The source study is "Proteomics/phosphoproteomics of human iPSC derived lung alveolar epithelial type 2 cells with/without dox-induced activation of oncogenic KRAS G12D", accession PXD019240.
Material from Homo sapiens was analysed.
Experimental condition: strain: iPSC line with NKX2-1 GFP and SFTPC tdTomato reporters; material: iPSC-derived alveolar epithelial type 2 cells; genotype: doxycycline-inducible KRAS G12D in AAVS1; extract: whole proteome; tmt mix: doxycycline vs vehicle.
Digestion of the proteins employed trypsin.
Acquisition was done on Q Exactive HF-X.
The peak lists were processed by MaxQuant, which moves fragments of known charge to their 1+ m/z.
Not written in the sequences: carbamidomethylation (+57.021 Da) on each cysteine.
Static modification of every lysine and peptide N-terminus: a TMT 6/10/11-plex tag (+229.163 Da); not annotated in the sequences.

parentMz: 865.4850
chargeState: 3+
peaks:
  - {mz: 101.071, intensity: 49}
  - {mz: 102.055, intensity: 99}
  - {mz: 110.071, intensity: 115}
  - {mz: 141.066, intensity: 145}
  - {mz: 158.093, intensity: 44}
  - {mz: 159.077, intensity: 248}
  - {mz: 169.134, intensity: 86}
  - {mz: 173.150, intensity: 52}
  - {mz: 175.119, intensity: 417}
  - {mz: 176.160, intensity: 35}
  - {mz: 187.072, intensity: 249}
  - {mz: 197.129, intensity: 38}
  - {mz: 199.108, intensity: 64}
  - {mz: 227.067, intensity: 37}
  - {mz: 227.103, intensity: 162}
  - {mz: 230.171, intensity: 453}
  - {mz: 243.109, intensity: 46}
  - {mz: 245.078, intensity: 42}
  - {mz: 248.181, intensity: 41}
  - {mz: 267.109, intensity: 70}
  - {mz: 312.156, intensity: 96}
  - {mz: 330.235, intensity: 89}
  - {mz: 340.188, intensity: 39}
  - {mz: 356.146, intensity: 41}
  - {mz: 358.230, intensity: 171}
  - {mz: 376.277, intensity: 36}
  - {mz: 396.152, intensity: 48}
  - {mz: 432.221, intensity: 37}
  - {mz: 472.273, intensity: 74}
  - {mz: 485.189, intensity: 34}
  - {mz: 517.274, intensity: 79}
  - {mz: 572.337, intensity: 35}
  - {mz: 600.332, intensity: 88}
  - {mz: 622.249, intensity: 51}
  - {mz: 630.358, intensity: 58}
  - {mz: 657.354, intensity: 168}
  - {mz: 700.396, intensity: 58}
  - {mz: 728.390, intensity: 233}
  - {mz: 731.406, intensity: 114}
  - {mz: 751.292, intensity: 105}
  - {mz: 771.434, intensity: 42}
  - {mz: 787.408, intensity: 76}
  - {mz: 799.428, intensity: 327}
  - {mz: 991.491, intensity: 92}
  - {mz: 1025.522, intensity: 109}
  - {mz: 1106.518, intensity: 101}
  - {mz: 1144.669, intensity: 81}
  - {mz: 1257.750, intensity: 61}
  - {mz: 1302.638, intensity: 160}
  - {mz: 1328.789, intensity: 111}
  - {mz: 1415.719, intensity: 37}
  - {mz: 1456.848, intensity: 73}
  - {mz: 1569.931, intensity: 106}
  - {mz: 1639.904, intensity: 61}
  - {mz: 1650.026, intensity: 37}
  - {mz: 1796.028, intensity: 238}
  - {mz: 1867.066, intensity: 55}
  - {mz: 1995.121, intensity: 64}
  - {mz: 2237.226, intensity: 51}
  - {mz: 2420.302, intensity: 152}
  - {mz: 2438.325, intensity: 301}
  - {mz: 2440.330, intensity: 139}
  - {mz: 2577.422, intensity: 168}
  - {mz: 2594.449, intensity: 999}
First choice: QNQGAAPEIQALKNQLQER
Confidence in the match: 0.99
PTMs: only the fixed ones | Elemental formula: C105[13C]8H190N32[15N]2O35 | Explained intensity: 57% | Bond coverage: 14 of 18 | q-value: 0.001 | Protein match: Protein Hook homolog 3 (HOOK3, Q86VS8) | Organism: Homo sapiens | Precursor neutral mass: 2593.433 Da
Peaks accounted for:
* 101.071 = immonium Q
* 102.055 = immonium E
* 158.093 = y1-17
* 175.119 = y1
* 230.171 = tag ion
* 330.235 = a1
* 340.188 = int. PEI
* 358.230 = b1
* 432.221 = y3
* 472.273 = b2
* 572.337 = a3
* 600.332 = b3
* 657.354 = b4
* 700.396 = a5
* 728.390 = b5
* 771.434 = a6
* 787.408 = y6
* 799.428 = b6
* 1025.522 = b8
* 1144.669 = y7
* 1257.750 = y8
* 1328.789 = y9
* 1456.848 = y10
* 1569.931 = y11
* 1796.028 = y13
* 1867.066 = y14
* 1995.121 = y16
* 2237.226 = y18
* 2594.449 = parent